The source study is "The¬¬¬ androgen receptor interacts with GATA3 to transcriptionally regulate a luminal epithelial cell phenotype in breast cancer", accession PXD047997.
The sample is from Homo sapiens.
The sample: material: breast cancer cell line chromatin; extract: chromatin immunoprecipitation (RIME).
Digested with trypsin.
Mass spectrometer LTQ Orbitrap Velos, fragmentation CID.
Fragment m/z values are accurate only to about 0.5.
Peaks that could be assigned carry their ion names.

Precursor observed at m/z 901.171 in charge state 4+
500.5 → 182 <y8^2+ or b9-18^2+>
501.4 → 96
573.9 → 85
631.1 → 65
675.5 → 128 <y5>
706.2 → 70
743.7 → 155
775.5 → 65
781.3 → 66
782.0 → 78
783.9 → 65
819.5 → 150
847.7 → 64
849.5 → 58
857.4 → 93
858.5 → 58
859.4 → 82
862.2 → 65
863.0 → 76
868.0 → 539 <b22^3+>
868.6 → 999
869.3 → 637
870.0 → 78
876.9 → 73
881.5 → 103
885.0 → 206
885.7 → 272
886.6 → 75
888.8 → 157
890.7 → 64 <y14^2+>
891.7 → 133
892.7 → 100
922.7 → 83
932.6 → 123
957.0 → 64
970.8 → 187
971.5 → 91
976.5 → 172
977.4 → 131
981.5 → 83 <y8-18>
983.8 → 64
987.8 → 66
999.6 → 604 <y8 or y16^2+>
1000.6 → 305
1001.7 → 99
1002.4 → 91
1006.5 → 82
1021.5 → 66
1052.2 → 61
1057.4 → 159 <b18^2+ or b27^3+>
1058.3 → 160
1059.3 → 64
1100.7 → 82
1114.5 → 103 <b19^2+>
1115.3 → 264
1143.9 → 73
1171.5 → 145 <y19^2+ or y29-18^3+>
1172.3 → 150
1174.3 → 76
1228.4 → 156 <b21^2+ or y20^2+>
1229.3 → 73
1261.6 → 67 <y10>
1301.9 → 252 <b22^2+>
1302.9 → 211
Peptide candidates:
1. ADAQQNKFNKDQQSAFYEILN[+0.9840]M[+15.9949]PNLNEEQR with an M+1 precursor 0.40
2. ADAQ[+0.9840]QNKFNKDQQSAFYEILNM[+15.9949]PNLNEEQR with an M+1 precursor 0.05
Observed mass: 3600.655 Da (M+1 peak)